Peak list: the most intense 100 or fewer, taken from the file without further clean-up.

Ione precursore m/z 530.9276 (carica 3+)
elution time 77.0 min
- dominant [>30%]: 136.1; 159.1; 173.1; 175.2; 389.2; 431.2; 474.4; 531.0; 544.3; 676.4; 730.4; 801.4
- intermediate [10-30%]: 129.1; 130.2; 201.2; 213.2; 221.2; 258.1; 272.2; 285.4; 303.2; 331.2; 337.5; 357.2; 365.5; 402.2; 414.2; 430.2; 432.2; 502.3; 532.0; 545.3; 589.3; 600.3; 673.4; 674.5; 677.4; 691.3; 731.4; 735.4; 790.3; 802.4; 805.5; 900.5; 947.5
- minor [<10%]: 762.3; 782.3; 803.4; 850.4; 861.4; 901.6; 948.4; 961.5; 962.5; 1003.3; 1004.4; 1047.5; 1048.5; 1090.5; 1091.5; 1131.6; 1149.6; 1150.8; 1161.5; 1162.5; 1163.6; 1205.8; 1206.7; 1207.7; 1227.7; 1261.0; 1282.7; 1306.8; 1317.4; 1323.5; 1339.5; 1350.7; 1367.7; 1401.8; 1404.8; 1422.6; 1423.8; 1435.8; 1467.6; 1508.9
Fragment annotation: y1 (175.2), y2 (303.2), y3 (431.2), y4 (544.3), y5 (730.4), y6 (801.4), y7 (900.5), y8++ (502.3), y9 (1090.5), y10 (1161.5), b4 (331.2), b5 (430.2), b8 (691.3), b9 (790.3), b10 (861.4), b11 (1047.5), y3-NH3 (414.2), a5 (402.2), y3 iso1 (432.2), y4 iso1 (545.3), y5 iso1 (731.4), y6 iso1 (802.4), y7 iso1 (901.6), b11 iso1 (1048.5), y9 iso1 (1091.5), y10 iso1 (1162.5)
Sequence: ASGDVASCVAWLQQR - 99%
Chemical formula: C67H107N21O22S; Monoisotopic mass: 1589.7620 Da; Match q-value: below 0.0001; Organism: Mus musculus; Neutral mass: 1589.761 Da

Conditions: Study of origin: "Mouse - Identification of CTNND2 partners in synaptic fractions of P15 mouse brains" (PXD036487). The sample comes from Mus musculus. Recorded for this sample: strain: Swiss; material: brain synaptic membrane fraction; time: postnatal day 15. Proteins were digested with trypsin. Run on Orbitrap Fusion, fragmented with HCD. Low-resolution MS/MS; allow 0.5 m/z on fragment masses.